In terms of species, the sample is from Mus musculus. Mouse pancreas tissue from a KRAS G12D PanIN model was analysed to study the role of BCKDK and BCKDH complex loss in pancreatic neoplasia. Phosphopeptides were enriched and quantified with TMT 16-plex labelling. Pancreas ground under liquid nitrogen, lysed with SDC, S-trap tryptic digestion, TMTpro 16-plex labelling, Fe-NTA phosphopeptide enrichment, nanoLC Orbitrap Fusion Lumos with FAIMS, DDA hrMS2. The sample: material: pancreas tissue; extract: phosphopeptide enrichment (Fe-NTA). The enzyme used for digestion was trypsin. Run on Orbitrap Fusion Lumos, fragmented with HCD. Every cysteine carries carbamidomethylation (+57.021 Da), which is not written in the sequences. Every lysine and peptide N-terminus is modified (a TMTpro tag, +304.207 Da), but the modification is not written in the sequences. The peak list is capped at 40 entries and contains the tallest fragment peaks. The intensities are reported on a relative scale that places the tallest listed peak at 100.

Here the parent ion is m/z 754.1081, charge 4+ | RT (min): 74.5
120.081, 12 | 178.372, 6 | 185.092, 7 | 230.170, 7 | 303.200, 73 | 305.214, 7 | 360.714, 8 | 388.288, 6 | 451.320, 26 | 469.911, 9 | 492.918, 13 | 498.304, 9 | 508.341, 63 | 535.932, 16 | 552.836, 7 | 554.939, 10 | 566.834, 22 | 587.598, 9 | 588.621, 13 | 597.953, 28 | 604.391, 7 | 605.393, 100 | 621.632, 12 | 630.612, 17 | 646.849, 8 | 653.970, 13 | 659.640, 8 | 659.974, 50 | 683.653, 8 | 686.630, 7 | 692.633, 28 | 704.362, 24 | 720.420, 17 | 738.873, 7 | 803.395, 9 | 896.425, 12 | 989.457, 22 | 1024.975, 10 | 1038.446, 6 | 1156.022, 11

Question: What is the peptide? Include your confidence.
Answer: EKEHCDS(+79.97)EGEADAFDPGK (confidence 99%)

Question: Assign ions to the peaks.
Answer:
  120.08 immonium F
  303.20 y3²⁺
  305.21 intact tag
  360.71 y4²⁺
  451.32 y1
  469.91 b6³⁺
  498.30 b3²⁺
  508.34 y2
  566.83 b4²⁺
  587.60 b9³⁺
  605.39 y3
  630.61 b10³⁺
  646.85 b5²⁺
  692.63 b12³⁺
  704.36 b6²⁺
  720.42 y4
  738.87 b7-H3PO4²⁺
  803.40 b8-H3PO4²⁺
  896.43 b10-H3PO4²⁺
  989.46 b12-H3PO4²⁺
  1024.98 b13-H3PO4²⁺
  1038.45 b12²⁺
  1156.02 b15-H3PO4²⁺

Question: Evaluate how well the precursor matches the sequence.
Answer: The calculated m/z comes out at 754.1071, for an error of +1.3 ppm.

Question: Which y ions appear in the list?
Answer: y1, y2, y3 and y4.